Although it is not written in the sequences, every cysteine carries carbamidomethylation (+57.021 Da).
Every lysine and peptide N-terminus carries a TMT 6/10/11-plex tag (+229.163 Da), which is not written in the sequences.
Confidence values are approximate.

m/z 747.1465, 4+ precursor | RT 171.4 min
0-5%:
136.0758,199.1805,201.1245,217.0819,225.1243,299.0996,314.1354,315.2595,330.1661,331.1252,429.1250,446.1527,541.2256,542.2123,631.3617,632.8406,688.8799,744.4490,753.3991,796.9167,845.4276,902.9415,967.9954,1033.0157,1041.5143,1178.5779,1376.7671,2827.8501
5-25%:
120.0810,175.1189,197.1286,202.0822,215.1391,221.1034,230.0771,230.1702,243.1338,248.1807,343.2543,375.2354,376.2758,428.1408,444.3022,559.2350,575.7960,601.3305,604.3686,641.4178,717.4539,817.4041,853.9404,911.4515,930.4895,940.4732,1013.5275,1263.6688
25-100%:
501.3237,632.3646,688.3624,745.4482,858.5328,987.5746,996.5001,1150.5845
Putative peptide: ITGMLLEIDNSELLHM(+15.99)LESPESLR
Match confidence: probable
Lower-ranked matches: none
Modified residues: oxidation on M16
Calculated mass: 2984.5402 Da
Error: +5.6 ppm
Explained intensity: 73%
Cleavages seen: 13 of 23
Residues the ladder does not order: I8-M16, P20-E21, S22-L23
Ion assignments:
y1	175.1189
internal-SL	201.1245
internal-NS	202.0822
internal-LE-CO	215.1391
internal-SE	217.0819
internal-LE-H2O	225.1243
internal-DN	230.0771
whole tag	230.1702
internal-LE	243.1338
internal-ESP	314.1354
a1	315.2595
internal-SEL	330.1661
internal-NSE	331.1252
b1	343.2543
y3	375.2354
b2	444.3022
internal-DNSE	446.1527
b3	501.3237
y5	601.3305
a4	604.3686
b4	632.3646
y6	688.3624
a5	717.4539
b5	745.4482
y7	817.4041
b6	858.5328
y8	930.4895
b7	987.5746
y9-CH4SO	1013.5275
y10-CH4SO	1150.5845
y11-CH4SO	1263.6688

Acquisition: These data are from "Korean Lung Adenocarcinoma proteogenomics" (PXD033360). Source organism: Homo sapiens. Conditions of this sample: material: lung tissue; clinical group: never-smoker lung adenocarcinoma without EGFR or ALK alteration; extract: tryptic peptides, high-pH reversed-phase fraction, global proteome; fraction: 24. The proteins were cleaved with trypsin. Instrument: Q Exactive; fragmentation: HCD.